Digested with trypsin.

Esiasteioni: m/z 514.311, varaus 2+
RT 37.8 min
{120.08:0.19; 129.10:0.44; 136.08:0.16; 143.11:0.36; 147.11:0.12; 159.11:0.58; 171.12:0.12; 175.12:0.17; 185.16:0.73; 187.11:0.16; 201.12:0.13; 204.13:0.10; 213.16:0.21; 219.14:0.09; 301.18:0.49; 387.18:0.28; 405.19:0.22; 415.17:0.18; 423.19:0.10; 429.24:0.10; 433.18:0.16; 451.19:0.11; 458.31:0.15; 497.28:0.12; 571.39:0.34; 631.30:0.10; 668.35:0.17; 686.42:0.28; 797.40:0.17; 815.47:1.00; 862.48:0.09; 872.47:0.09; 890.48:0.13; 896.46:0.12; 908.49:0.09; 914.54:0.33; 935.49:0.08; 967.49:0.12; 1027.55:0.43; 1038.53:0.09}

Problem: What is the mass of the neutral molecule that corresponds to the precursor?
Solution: 1026.607 Da, i.e. (m/z − 1.00728) × 2.

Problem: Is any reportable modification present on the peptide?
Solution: Negative.

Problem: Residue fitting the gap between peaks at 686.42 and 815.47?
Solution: Measured gap 129.05 versus residue mass 129.04: a match to glutamate (E).

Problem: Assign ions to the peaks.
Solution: 175.12 [y1 +R], 458.31 [y4 +GII], 571.39 [y5 +L], 686.42 [y6 +D], 815.47 [y7 +E], 914.54 [y8 +V], 213.16 [b2 +IV], 185.16 [a2]

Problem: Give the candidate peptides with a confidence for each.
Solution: IVEDLGIIR (confidence 99%)

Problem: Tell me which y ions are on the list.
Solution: y1, y4, y5, y6, y7 and y8.

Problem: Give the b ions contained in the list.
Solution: b2.